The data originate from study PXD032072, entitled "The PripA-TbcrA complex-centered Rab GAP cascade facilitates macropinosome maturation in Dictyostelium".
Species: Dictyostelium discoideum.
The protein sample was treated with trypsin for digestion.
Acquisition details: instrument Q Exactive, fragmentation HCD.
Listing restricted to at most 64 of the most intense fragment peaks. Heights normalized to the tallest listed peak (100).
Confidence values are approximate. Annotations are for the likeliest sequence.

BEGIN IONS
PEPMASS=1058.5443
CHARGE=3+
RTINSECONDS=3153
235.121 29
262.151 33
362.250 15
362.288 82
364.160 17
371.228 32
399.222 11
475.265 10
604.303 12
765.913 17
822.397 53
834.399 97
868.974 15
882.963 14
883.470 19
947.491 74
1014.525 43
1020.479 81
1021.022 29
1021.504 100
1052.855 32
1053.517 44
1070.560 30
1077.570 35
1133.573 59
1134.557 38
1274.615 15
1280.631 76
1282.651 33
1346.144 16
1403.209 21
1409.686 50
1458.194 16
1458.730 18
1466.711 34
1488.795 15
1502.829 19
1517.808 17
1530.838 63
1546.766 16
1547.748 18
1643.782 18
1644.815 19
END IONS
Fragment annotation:
mz,ion
262.151,y2
475.265,y4
604.303,y5
834.399,y7
1020.479,y8
1133.573,y9
1280.631,y10
1409.686,y11
1643.782,y13
822.397,y13++
1466.711,y24++
371.228,b3
1530.838,b13
765.913,b13++
882.963,b15++
947.491,b16++
1021.022,b17++
1077.570,b18++
1458.194,y24-NH3++
1502.829,a13
1052.855,p-NH3+++
235.121,internal PH
364.160,internal PHE
883.470,b15++ M+1
Proposed peptide: IKELESSRPVE(me)TFPHEFLWTEEVNSR, probability 0.15; else IKELE(me)SSRPVETFPHEFLWTEEVNSR, probability 0.15
Precursor neutral mass: 3172.611 Da